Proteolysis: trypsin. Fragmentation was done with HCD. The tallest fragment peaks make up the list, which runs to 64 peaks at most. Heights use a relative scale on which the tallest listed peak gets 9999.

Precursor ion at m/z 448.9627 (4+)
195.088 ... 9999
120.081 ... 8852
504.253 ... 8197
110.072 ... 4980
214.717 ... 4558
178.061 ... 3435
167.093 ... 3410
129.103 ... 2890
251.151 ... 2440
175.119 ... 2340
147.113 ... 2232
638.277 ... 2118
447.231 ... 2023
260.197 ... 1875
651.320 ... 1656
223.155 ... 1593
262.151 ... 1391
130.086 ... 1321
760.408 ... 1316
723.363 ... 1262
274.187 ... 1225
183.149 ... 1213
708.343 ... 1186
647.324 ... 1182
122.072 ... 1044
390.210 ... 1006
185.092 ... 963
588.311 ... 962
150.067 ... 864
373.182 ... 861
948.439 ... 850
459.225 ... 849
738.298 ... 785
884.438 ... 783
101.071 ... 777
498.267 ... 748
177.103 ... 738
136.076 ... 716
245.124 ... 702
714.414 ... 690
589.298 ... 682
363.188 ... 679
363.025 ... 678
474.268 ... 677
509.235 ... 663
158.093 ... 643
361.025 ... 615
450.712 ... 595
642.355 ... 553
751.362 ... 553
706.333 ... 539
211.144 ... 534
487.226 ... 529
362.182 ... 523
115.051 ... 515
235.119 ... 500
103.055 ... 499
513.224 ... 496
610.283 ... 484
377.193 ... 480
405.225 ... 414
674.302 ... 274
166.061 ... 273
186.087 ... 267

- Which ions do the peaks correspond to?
  175.119 [y1], 262.151 [y2], 390.210 [y3], 447.231 [y4], 504.253 [y5], 651.320 [y6], 708.343 [y7], 195.088 [b2], 405.225 [b4], 377.193 [b8++], 450.712 [b9++], 158.093 [y1-NH3], 245.124 [y2-NH3], 373.182 [y3-NH3], 487.226 [y5-NH3], 167.093 [a2], 115.051 [int. GG], 183.149 [int. PI-CO], 186.087 [int. QG], 211.144 [int. PI], 235.119 [int. HP], 101.071 [imm Q], 110.072 [imm H], 120.081 [imm F]

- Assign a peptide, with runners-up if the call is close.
  GHPIPHGGM[+15.9949]QGGFGGQSR
Certainty: 99%
Other contenders: nothing close